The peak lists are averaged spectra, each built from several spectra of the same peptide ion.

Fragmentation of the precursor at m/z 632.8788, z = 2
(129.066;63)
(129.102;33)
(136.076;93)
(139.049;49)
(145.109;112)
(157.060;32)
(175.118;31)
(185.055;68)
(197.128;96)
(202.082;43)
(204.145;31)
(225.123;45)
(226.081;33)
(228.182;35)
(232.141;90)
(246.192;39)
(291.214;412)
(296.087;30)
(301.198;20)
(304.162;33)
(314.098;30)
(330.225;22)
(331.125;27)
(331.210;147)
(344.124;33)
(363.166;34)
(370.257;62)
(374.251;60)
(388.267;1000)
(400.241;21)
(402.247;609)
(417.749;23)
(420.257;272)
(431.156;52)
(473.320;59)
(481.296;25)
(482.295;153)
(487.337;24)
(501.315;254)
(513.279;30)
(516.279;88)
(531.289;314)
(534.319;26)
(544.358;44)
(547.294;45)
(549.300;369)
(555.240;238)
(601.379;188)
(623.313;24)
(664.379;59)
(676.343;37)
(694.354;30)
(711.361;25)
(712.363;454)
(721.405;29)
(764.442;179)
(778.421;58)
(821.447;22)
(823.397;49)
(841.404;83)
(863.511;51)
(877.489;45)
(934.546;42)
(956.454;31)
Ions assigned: 291.21 [y1 +K(+144.10)]; 388.27 [y2 +P]; 487.34 [y3 +V]; 544.36 [y4 +G]; 601.38 [y5 +G]; 764.44 [y6 +Y]; 863.51 [y7 +V]; 934.55 [y8 +A]; 232.14 [b1 +(+144.10)-S]; 331.21 [b2 +V]; 402.25 [b3 +A]; 501.32 [b4 +V]; 664.38 [b5 +Y]; 721.41 [b6 +G]; 778.42 [b7 +G]; 877.49 [b8 +V]; 370.26 [y2-H2O]; 204.15 [a1]; 374.25 [a3]; 473.32 [a4]; 197.13 [internal VP]; 136.08 [Y immonium]; 145.11 [whole tag]
Suggested sequence: (+144.10)-SVAVYGGVPK(+144.10)
Assignment confidence: firm, 99%
Formula: C53[13C]6H97N13[15N]2O15 | Backbone bonds with an ion: 9 of 9 | Stretches of unproven order: none

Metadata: organism=Plasmodium falciparum. Note that fragmentation was by HCD.